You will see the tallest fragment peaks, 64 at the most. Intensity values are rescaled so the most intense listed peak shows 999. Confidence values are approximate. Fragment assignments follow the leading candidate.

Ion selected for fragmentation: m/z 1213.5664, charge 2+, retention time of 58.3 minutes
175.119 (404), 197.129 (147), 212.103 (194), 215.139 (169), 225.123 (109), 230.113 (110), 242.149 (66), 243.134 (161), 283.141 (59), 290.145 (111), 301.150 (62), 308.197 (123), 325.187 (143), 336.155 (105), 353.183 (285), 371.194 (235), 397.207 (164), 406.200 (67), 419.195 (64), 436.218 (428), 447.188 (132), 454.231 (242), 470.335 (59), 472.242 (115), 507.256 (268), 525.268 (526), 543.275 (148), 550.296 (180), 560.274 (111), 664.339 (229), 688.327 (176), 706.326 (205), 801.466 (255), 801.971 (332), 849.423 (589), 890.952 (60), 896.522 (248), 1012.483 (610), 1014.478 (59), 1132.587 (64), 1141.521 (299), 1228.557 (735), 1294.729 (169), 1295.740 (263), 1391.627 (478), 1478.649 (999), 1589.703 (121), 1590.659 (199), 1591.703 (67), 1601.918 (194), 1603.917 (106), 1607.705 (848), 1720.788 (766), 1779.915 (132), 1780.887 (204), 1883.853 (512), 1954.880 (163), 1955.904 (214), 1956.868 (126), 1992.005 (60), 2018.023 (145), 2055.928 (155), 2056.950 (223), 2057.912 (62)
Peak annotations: y1+ (175.119); internal QT-H2O (212.103); a2+ (215.139); b2-H2O+ (225.123); internal QT (230.113); internal IQ (242.149); b2+ (243.134); internal QTA-H2O (283.141); y2+ (290.145); internal QTA (301.150); internal TAY (336.155); b3-H2O+ (353.183); b3+ (371.194); internal YLE (406.200); b4-H2O+ (454.231); b4+ (472.242); b5-H2O+ (525.268); b5+ (543.275); y4+ (550.296); y5+ (664.339); b6-H2O+ (688.327); y7+ (849.423); y8+ (1012.483); y9+ (1141.521); y10+ (1228.557); y11+ (1391.627); y12+ (1478.649); y13-H2O+ (1589.703); y13-NH3+ (1590.659); y13+ (1607.705); y14+ (1720.788); y15+ (1883.853); y16+ (1954.880); y17+ (2055.928)
Ranked matches:
#1 EIQTAYLESYSEYGQNIFDR (0.99)
Monoisotopic mass: 2425.1074 Da; Precursor mass error: +4.5 ppm; Bonds covered: 16 of 19; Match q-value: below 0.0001; Order not shown by the fragments: E1-I2, G14-Q15, I17-F18

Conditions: Proteolysis was carried out with trypsin. The measurements used Q Exactive HF as the mass spectrometer and HCD for fragmentation.